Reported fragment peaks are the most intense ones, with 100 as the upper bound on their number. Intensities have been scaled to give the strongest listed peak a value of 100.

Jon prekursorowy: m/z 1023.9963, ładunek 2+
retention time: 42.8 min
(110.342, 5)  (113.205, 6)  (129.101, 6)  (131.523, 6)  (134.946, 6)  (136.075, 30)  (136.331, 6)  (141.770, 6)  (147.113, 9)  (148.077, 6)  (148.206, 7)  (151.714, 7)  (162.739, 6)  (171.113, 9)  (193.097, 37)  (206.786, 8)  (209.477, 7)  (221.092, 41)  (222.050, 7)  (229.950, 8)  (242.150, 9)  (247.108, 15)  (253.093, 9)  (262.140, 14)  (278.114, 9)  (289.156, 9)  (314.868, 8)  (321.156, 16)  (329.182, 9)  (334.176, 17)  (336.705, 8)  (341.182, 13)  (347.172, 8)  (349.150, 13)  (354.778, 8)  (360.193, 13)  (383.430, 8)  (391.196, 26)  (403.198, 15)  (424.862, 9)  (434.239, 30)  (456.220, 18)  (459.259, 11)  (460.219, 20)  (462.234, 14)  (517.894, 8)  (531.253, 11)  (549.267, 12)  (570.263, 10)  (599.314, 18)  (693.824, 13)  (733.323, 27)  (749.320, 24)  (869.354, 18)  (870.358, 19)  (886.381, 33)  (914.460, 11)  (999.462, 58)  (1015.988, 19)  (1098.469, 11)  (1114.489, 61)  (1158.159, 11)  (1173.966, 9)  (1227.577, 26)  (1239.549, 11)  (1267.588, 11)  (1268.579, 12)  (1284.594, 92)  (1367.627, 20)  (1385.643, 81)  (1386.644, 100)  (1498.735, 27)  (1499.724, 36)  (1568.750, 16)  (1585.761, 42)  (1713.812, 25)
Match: GYLGASLTGLDLH[Oxidation]YNGHDK (70%)
Assignments: 129.101 is y(1)-H2O+, 136.075 is Imm-Y, 147.113 is y(1)+, 171.113 is int(LG), 193.097 is a(2)+, 221.092 is b(2)+, 242.150 is int(LGA), 253.093 is int(HD), 262.140 is y(2)+, 278.114 is int(YN), 329.182 is int(LGAS), 334.176 is b(3)+, 391.196 is b(4)+, 434.239 is a(5)+, 456.220 is y(4)+, 462.234 is b(5)+, 531.253 is b(6)-H2O+, 549.267 is b(6)+, 570.263 is y(5)+, 733.323 is y(6)+, 869.354 is y(7)-NH3+, 870.358 is y(7)-NH3+ iso1, 886.381 is y(7)+, 999.462 is y(8)+, 1114.489 is y(9)+, 1227.577 is y(10)+, 1284.594 is y(11)+, 1367.627 is y(12)-H2O+, 1385.643 is y(12)+, 1386.644 is y(12)+ iso1, 1498.735 is y(13)+, 1585.761 is y(14)+, 1713.812 is y(16)+

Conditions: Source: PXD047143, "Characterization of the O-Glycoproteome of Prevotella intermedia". The analysed material came from Prevotella intermedia ATCC 25611 = DSM 20706. Experimental condition: strain: ATCC 25611. Protease for the digest: trypsin. What were the spectra measured on? Orbitrap Fusion Lumos.